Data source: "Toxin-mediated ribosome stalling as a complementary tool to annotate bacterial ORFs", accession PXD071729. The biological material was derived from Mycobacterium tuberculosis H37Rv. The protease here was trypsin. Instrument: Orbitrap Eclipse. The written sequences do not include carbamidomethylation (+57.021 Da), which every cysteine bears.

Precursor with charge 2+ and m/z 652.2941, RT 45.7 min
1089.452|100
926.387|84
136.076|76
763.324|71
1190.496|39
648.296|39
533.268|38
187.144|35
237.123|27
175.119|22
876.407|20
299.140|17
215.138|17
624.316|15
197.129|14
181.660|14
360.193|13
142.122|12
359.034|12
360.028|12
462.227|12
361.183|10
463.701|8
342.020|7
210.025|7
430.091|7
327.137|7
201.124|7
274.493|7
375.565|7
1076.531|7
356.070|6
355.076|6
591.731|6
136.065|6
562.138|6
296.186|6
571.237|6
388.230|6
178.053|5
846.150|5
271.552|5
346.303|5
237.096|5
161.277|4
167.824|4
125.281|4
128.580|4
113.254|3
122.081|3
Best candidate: ITYYDDATGER - 0.99
Elemental formula: C56H82N14O22; Calculated monoisotopic mass: 1302.5728 Da; Bonds covered: 9 of 10; Organism: Mycobacterium tuberculosis; Precursor neutral mass: 1302.574 Da; Residues whose order the peaks leave open: G9-E10
Assigned peaks: y1 = 175.119 | y3 = 361.183 | y4 = 462.227 | y5 = 533.268 | y6 = 648.296 | y7 = 763.324 | y8 = 926.387 | y8 2+ = 463.701 | y9 = 1089.452 | y10 = 1190.496 | b2 = 215.138 | b2-H2O = 197.129 | b3-H2O = 360.193 | a2 = 187.144 | internal YY-CO = 299.140 | internal YY = 327.137 | immonium Y = 136.076